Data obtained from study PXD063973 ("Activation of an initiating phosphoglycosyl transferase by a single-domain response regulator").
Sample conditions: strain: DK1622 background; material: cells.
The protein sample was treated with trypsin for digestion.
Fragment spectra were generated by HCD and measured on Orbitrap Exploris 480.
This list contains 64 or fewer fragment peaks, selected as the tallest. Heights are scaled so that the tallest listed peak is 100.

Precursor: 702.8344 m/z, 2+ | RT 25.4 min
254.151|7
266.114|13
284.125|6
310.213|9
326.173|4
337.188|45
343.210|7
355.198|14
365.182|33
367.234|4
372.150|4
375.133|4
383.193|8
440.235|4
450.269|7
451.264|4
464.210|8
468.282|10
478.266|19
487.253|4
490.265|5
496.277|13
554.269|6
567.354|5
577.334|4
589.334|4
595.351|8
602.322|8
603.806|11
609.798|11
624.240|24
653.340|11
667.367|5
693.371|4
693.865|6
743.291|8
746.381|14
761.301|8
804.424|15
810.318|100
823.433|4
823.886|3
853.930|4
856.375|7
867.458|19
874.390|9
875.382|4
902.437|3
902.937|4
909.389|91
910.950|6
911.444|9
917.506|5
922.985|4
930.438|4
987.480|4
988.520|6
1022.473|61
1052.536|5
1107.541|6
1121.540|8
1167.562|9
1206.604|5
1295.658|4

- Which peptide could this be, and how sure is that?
  EGPVLVWC(cam)SSDR
Conf.: 99%
Other possibilities: none

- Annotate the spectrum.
  internal GPV 254.151
b3-H2O 266.114
b3 284.125
internal PVL 310.213
a4 355.198
b4-H2O 365.182
internal GPVL 367.234
b4 383.193
y4 464.210
a5 468.282
b5-H2O 478.266
b5 496.277
a6 567.354
b6-H2O 577.334
b6 595.351
y10^2+ 609.798
y5 624.240
y6 810.318
y7 909.389
y8 1022.473
y9 1121.540

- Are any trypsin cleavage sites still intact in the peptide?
  The peptide contains none.